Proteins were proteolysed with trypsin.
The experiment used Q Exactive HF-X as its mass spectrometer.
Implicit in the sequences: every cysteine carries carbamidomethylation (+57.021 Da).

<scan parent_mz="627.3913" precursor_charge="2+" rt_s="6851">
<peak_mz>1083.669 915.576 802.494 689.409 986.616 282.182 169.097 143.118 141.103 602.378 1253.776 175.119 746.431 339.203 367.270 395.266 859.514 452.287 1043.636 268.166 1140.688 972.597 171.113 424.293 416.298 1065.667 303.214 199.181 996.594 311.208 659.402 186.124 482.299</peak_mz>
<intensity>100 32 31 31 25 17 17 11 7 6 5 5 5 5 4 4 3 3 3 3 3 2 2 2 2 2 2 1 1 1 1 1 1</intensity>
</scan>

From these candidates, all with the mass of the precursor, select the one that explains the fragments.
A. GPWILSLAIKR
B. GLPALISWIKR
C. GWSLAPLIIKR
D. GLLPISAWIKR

It's B: GLPALISWIKR. Per candidate, the matched b and y ions number 3 for A, 13 for B, 3 for C and 6 for D.

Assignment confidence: 99%
Fragment ions:
| m/z | ion |
|---|---|
| 141.103 | internal PA-CO |
| 143.118 | a2 |
| 169.097 | internal PA |
| 171.113 | b2 |
| 175.119 | y1 |
| 268.166 | b3 |
| 282.182 | internal LPA |
| 303.214 | y2 |
| 311.208 | a4 |
| 339.203 | b4 |
| 395.266 | internal LPAL |
| 416.298 | y3 |
| 424.293 | a5 |
| 452.287 | b5 |
| 482.299 | internal PALIS |
| 602.378 | y4 |
| 689.409 | y5 |
| 802.494 | y6 |
| 915.576 | y7 |
| 986.616 | y8 |
| 1065.667 | y9-H2O |
| 1083.669 | y9 |
| 1253.776 | precursor |